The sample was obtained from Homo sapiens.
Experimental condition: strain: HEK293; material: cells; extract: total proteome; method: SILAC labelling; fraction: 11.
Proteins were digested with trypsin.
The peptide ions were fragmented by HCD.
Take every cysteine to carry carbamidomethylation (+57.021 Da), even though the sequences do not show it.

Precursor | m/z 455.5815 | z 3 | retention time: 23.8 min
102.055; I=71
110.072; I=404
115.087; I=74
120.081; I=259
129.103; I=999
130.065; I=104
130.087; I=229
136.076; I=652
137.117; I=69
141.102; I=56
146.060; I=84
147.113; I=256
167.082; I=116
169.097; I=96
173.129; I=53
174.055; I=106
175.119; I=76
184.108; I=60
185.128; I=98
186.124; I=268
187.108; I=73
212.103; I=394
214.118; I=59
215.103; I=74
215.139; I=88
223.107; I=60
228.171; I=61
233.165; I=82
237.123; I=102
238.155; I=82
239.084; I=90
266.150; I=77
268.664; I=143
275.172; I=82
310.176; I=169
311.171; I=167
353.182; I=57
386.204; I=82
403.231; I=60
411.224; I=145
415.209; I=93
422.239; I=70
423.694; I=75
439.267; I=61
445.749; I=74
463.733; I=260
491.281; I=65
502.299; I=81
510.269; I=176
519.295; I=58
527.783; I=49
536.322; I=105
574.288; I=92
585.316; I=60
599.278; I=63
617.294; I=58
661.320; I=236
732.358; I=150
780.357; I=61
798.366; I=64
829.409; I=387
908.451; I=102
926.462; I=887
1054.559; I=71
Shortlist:
  PNVKPPASYTYK 90%
Calculated monoisotopic mass: 1363.7136 Da | Precursor mass error: +6.6 ppm | Cleavages seen: 10 of 11 | Protein match: Tudor domain-containing protein 7 (TDRD7, Q8NHU6) | Residues: 222-233 | Taxon: Homo sapiens
Fragment matches: 129.103 is y1-H2O | 130.087 is y1-NH3 | 136.076 is imm Y | 141.102 is int PA-CO | 147.113 is y1 | 169.097 is int PA | 184.108 is a2 | 186.124 is int NV-CO | 212.103 is b2 | 214.118 is int NV | 228.171 is int VK | 266.150 is int PPA | 268.664 is b5^2+ | 310.176 is y2 | 311.171 is b3 | 353.182 is int PPAS | 411.224 is y3 | 415.209 is y7^2+ | 422.239 is b4-NH3 | 439.267 is b4 | 463.733 is y8^2+ | 519.295 is b5-NH3 | 527.783 is y9^2+ | 536.322 is b5 | 574.288 is y4 | 617.294 is int PPASYT | 661.320 is y5 | 732.358 is y6 | 829.409 is y7 | 908.451 is y8-H2O | 926.462 is y8 | 1054.559 is y9